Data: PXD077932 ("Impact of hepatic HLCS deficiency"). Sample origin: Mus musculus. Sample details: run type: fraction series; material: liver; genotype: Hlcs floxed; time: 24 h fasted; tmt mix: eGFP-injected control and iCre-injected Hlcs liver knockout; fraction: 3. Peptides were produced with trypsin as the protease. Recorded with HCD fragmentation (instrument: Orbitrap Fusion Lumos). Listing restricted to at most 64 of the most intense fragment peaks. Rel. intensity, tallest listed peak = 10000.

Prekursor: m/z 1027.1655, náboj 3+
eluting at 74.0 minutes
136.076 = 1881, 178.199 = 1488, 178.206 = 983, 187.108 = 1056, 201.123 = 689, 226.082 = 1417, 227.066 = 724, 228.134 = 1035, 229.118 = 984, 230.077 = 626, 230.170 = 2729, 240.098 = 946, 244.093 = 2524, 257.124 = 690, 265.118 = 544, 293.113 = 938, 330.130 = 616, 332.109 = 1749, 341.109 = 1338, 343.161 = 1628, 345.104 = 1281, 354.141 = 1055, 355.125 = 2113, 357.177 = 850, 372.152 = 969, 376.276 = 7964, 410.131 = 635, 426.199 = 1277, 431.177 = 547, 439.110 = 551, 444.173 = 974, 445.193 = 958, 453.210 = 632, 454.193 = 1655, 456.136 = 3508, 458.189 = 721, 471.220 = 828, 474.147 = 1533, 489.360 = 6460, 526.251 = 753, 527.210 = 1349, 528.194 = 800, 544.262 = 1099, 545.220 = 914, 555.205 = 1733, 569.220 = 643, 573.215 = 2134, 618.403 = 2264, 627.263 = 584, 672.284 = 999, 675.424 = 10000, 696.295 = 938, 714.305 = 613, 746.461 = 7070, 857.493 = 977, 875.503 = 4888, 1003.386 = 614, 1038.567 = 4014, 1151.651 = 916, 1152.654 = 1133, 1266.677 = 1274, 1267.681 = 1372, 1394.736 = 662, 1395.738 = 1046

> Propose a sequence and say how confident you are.
* ENDDVVSEDLVQQDVQDLYEAGELK[TMT6plex] (0.99)

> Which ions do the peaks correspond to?
675.424 [y4], 376.276 [y1], 746.461 [y5], 489.360 [y2], 875.503 [y6], 1038.567 [y7], 456.136 [b4-H2O], 230.170 [cleaved tag], 244.093 [b2], 618.403 [y3], 573.215 [b5], 136.076 [imm. Y], 332.109 [internal SED], 555.205 [b5-H2O], 343.161 [internal QDV], 474.147 [b4], 226.082 [b2-H2O], 1267.681 [y9 isotope], 341.109 [b3-H2O], 345.104 [internal NDD], 1266.677 [y9], 1152.654 [y8 isotope], 187.108 [internal VS], 1395.738 [y10 isotope], 228.134 [internal VQ], 672.284 [b6], 229.118 [internal DL], 857.493 [y6-H2O], 444.173 [internal NDDV], 372.152 [internal QQD], 445.193 [internal SEDL], 293.113 [internal YE], 1151.651 [y8], 545.220 [a5], 357.177 [internal QDL], 471.220 [internal VQQD], 227.066 [b2-NH3], 458.189 [internal DVQD], 257.124 [internal QQ], 201.123 [internal DL-CO], 1394.736 [y10], 230.077 [internal ND], 330.130 [internal DDV], 1003.386 [b9], 431.177 [internal VSED], 265.118 [internal YE-CO]

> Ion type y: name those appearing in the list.
y1, y2, y3, y4, y5, y6, y7, y8, y9 and y10.

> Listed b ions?
b2, b4, b5, b6 and b9.